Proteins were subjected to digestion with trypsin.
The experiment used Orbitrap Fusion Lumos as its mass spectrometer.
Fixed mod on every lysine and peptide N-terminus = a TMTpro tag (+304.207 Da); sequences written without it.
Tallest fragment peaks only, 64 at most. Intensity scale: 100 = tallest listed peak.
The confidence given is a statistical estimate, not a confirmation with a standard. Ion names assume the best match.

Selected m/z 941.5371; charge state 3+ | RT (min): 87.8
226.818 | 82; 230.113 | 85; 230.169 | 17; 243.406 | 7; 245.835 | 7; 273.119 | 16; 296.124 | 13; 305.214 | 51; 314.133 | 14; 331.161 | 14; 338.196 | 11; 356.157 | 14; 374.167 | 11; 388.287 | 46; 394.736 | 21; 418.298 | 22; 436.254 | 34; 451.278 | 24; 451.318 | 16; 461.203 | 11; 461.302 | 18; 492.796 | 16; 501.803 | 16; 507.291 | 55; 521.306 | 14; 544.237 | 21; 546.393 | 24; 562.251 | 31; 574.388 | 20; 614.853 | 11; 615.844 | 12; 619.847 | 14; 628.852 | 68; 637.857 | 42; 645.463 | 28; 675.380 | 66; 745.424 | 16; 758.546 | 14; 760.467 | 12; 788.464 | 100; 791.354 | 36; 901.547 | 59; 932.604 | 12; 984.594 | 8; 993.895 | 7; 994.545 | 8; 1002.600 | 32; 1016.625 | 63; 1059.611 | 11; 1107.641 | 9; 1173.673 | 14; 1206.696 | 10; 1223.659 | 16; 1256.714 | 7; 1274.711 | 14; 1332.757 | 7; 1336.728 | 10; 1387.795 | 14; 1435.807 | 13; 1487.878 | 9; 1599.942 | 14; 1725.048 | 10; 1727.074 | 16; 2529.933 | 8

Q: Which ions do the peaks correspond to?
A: 230.113 y2, 273.119 int(TGN), 305.214 tag ion, 314.133 y3-NH3, 331.161 y3, 374.167 int(TGNT), 436.254 b1, 461.203 y4-NH3, 507.291 b2, 546.393 int(IK), 562.251 int(PSEFT), 645.463 int(VIK), 675.380 b4, 758.546 int(IVIK), 760.467 a5, 788.464 b5, 791.354 y7, 901.547 b6, 984.594 b7-H2O, 1002.600 b7, 1016.625 b14²⁺, 1059.611 b8, 1223.659 y8, 1274.711 b10, 1336.728 y9, 1387.795 b11, 1435.807 y10, 1599.942 b13

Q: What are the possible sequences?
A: MAPALLTGNTIVIKPSEFTPN
ID confidence: 99%